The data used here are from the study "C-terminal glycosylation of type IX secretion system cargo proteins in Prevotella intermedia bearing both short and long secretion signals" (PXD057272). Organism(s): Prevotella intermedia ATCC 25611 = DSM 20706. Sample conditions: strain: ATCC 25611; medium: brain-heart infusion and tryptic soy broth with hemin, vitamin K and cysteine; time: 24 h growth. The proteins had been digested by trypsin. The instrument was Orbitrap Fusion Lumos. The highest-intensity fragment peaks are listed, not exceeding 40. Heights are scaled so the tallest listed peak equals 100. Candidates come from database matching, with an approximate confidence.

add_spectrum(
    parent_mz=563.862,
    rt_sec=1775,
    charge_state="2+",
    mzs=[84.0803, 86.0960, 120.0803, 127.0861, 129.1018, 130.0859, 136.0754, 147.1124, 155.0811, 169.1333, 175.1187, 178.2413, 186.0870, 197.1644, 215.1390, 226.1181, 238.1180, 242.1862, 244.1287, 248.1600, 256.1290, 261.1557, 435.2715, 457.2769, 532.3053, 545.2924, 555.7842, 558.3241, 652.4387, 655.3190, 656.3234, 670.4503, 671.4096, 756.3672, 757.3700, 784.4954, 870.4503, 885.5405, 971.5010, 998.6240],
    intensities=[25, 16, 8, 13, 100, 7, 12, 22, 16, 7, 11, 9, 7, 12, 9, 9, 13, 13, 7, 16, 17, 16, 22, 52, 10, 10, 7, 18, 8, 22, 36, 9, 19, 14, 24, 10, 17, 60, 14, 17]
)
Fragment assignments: 84.0803 is imm. K-NH3; 86.0960 is imm. L/I; 129.1018 is y1-H2O; 130.0859 is y1-NH3; 147.1124 is y1; 242.1862 is b2; 244.1287 is y2-NH3; 261.1557 is y2; 457.2769 is y4; 558.3241 is y5; 652.4387 is b6-H2O; 670.4503 is b6; 671.4096 is y6; 784.4954 is y7; 885.5405 is y8; 998.6240 is y9
Plausible peptides:
#1 KITLLTPVNK - low
#2 KLTLLTPVNK - low
Observed mass: 1125.709 Da